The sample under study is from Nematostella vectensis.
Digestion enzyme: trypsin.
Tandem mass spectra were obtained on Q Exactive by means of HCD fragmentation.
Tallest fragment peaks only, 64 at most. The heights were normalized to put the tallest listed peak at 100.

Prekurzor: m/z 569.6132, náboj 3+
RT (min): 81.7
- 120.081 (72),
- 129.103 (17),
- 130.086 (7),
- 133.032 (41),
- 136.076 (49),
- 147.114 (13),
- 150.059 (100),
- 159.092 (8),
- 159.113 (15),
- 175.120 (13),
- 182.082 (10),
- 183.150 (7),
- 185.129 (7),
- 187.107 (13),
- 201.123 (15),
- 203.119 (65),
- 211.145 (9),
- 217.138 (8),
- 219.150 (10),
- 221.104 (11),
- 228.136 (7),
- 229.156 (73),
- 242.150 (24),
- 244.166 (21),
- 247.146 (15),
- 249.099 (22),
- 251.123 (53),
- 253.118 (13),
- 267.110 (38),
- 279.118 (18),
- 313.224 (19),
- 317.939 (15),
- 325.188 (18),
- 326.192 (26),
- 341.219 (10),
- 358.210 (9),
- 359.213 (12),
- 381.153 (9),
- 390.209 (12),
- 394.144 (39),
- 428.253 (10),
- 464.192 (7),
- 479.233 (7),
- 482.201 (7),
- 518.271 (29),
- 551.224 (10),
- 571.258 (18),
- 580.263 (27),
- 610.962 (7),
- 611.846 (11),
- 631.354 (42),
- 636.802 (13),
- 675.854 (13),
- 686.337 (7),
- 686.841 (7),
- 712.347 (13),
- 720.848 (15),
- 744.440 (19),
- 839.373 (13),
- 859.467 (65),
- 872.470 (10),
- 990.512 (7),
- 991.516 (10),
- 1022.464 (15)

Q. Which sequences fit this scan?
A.
1. EHNTSPEINHIVSVM (almost certain, 99%)

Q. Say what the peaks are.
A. 150.059 y(1), 267.110 b(2), 580.263 b(10)^2, 249.099 b(2)-H2O, 571.258 b(10)-H2O^2, 1022.464 b(9), 712.347 y(13)-NH3^2, 636.802 b(11)^2, 551.224 b(5)-H2O, 381.153 b(3), 686.841 b(12)^2 M+1, 686.337 b(12)^2, 464.192 b(4)-H2O, 482.201 b(4)

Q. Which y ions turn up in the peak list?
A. y1.

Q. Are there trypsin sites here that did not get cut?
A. It has none.

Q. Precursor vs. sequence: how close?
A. The theoretical m/z is 569.6104, which gives an error of +4.9 ppm.